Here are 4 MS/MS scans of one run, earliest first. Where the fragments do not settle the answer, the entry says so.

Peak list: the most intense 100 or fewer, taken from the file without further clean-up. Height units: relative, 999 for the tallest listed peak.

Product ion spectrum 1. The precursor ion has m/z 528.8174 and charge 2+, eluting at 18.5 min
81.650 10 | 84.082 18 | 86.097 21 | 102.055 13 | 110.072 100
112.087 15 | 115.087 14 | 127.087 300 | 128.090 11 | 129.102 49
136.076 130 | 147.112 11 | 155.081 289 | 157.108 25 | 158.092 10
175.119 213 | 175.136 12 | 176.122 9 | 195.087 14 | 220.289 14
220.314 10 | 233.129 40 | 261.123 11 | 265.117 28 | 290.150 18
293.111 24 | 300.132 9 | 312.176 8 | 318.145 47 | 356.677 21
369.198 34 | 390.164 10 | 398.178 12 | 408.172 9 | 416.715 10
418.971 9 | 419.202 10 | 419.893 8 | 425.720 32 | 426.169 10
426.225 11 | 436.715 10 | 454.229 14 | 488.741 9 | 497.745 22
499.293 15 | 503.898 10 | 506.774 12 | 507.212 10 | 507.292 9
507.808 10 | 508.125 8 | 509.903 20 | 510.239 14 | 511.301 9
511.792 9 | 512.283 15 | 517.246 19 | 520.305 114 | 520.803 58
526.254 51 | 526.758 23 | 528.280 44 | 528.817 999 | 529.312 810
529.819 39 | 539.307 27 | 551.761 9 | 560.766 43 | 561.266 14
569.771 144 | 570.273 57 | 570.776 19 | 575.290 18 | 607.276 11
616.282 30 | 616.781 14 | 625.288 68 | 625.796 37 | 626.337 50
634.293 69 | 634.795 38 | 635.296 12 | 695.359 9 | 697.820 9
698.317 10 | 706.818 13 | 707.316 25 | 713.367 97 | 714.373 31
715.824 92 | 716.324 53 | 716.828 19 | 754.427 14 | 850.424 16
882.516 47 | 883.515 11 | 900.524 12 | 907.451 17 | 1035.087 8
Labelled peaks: 175.12 is y1, 900.52 is y7, 754.43 is b6, 882.52 is b7, 157.11 is y1-H2O, 158.09 is y1-NH3, 510.24 is b4-H2O, 369.20 is b6-NH3²⁺, 520.31 is p-NH3²⁺, 528.82 is p²⁺, 84.08 is immonium K-NH3, 86.10 is immonium L/I, 102.06 is immonium E, 112.09 is immonium R-NH3, 176.12 is y1 iso1, 520.80 is p-NH3²⁺ iso1, 883.52 is b7 iso1
What it could be:
1. RQENLLKR: 75%

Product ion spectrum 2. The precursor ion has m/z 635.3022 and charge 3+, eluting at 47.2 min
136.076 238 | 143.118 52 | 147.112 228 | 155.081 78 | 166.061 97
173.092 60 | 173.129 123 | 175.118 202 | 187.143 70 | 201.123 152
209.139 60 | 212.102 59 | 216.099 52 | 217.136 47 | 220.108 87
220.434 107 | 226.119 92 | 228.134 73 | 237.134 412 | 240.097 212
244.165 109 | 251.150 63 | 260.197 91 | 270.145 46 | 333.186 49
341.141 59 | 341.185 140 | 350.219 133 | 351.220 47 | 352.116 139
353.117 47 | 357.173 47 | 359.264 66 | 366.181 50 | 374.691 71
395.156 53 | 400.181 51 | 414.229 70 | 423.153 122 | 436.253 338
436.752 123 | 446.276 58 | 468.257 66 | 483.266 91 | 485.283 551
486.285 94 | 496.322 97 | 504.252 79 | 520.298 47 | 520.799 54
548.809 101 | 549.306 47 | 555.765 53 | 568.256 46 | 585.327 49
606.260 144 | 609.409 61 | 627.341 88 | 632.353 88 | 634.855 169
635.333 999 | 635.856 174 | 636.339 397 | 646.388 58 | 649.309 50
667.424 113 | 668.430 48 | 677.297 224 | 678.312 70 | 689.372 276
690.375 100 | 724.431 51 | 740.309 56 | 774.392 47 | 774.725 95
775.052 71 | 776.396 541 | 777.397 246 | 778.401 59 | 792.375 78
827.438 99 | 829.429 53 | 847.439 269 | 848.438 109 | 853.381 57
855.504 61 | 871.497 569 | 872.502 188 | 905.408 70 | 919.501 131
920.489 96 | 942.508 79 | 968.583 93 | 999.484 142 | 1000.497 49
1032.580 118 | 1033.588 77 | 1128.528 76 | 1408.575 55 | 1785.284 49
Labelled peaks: 147.11 is y1, 260.20 is y2, 359.26 is y3, 496.32 is y4, 609.41 is y5, 724.43 is y6, 827.44 is y7, 414.23 is y7²⁺, 999.48 is y9, 1128.53 is y10, 240.10 is b2, 341.14 is b3, 606.26 is b5, 677.30 is b6, 905.41 is b8, 1408.58 is b13, 555.77 is y10-H2O²⁺, 212.10 is a2
What it could be:
1. (pyro)-QQTQHAVEGDCDIHVLK: 99%

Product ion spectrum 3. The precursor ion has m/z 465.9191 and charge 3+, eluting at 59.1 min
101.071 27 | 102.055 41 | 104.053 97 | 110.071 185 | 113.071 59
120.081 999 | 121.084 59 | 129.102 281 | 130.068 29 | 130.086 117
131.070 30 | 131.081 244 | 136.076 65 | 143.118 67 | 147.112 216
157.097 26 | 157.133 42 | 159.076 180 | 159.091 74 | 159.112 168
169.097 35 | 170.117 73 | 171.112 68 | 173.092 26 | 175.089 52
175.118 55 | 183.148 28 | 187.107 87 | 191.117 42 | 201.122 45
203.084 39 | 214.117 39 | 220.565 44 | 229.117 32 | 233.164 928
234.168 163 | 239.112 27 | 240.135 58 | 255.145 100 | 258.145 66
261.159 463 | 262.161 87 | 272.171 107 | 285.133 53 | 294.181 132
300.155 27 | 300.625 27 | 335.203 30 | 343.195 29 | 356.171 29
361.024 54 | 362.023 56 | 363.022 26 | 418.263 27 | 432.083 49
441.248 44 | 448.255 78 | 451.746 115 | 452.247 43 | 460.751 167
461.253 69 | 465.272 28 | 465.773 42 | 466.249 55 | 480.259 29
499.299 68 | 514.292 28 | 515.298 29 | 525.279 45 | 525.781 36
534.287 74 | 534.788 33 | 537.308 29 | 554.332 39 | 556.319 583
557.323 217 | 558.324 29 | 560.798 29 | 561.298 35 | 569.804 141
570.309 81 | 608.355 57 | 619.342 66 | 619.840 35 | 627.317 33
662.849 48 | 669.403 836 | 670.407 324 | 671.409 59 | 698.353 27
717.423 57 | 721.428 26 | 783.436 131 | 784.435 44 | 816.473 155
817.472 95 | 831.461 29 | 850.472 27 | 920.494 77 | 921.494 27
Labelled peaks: 147.11 is y1, 294.18 is y2, 441.25 is y3, 554.33 is y4, 783.44 is y6, 920.49 is y7, 460.75 is y7²⁺, 534.29 is y8²⁺, 569.80 is y9²⁺, 619.34 is y10²⁺, 662.85 is y11²⁺, 159.08 is b2, 258.15 is b3, 129.10 is y1-H2O, 130.09 is y1-NH3, 537.31 is y4-NH3, 451.75 is y7-H2O²⁺, 525.28 is y8-H2O²⁺, 560.80 is y9-H2O²⁺, 240.14 is b3-H2O, 131.08 is a2, 343.20 is TQL internal, 356.17 is AFH internal, 480.26 is HTQL internal, 101.07 is immonium Q, 110.07 is immonium H, 120.08 is immonium F, 121.08 is immonium F iso1, 452.25 is y7-H2O²⁺ iso1, 461.25 is y7²⁺ iso1, 525.78 is y8-H2O²⁺ iso1, 534.79 is y8²⁺ iso1, 561.30 is y9-H2O²⁺ iso1, 570.31 is y9²⁺ iso1, 619.84 is y10²⁺ iso1, 784.44 is y6 iso1, 921.49 is y7 iso1
What it could be:
1. ASVAFHTQLFFK: 99%
Likely also present: LFIGNLPR/2 at m/z 465.28, with 175.12 is y1, 261.16 is b2, 272.17 is y2, 499.30 is y4, 556.32 is y5, 669.40 is y6, 816.47 is y7

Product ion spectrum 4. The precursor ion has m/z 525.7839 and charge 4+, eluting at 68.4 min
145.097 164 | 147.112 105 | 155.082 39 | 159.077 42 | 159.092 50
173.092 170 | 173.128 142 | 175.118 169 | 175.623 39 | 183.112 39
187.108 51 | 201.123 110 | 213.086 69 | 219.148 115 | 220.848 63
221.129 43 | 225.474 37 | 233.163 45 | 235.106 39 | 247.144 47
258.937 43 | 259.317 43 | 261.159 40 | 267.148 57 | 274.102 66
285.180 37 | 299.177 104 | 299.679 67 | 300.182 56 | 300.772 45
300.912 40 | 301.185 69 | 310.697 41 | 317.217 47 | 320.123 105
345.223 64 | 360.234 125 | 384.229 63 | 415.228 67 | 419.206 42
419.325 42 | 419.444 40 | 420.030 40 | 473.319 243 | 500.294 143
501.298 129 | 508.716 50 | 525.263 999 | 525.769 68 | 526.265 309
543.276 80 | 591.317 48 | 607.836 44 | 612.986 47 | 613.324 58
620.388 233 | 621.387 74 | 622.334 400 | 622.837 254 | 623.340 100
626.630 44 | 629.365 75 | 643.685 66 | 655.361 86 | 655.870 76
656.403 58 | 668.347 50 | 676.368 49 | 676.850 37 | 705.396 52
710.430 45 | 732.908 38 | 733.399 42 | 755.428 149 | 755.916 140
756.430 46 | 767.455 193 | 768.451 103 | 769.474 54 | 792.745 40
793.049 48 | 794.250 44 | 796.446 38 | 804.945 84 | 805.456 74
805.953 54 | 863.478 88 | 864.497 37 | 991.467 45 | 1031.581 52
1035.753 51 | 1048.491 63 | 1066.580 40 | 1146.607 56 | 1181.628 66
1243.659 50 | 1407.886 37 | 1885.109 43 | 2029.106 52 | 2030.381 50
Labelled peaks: 147.11 is y1, 360.23 is y3, 473.32 is y4, 620.39 is y5, 310.70 is y5²⁺, 767.46 is y6, 384.23 is y6²⁺, 1181.63 is y10, 591.32 is y10²⁺, 655.36 is y11²⁺, 755.43 is y13²⁺, 804.95 is y14²⁺, 173.09 is b2, 796.45 is y14-NH3²⁺, 155.08 is b2-H2O, 145.10 is a2, 274.10 is TGD internal, 320.12 is GDF internal, 621.39 is y5 iso1
What it could be:
1. ATGDFVTVKDGEIFFLGRK: 99%

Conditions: Organism: Homo sapiens. The sample: strain: HEK293; material: cell lysate; extract: GFP-Trap affinity pull-down. Peptides were generated by digestion with trypsin. These are HCD spectra acquired on Q Exactive HF-X.